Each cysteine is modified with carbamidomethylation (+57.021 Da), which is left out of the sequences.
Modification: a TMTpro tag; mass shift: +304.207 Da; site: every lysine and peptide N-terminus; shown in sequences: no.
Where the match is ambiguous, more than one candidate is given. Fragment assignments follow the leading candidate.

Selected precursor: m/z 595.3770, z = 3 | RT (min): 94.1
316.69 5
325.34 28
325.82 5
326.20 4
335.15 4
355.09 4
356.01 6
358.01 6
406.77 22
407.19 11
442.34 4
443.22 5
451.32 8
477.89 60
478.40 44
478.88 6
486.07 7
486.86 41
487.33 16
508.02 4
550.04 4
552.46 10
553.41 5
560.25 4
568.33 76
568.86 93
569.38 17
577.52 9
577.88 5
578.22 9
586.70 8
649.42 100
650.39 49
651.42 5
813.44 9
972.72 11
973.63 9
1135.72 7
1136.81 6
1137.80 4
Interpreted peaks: y3++ (325.34) | y4++ (406.77) | b7-H2O++ (477.89) | y6++ (486.07) | b7++ (486.86) | y2+ (552.46) | b8++ (568.33) | y3+ (649.42) | y3+ M+1 (650.39) | b7+ (972.72) | b7+ M+1 (973.63) | b8+ (1135.72) | b8+ M+1 (1136.81)
Suggested sequence: LALVLSAYPTK
How sure: weak
Next best: IALVLSAYPTK, weak
Precursor neutral mass: 1783.109 Da

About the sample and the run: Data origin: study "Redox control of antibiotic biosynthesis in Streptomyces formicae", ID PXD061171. This sample is of Streptomyces formicae origin. Experimental condition: material: whole-cell biomass; medium: SFM agar; time: 5 days growth. Proteolysis: trypsin. MS/MS on Orbitrap Eclipse, fragmentation by CID. Fragment m/z values are accurate only to about 0.5.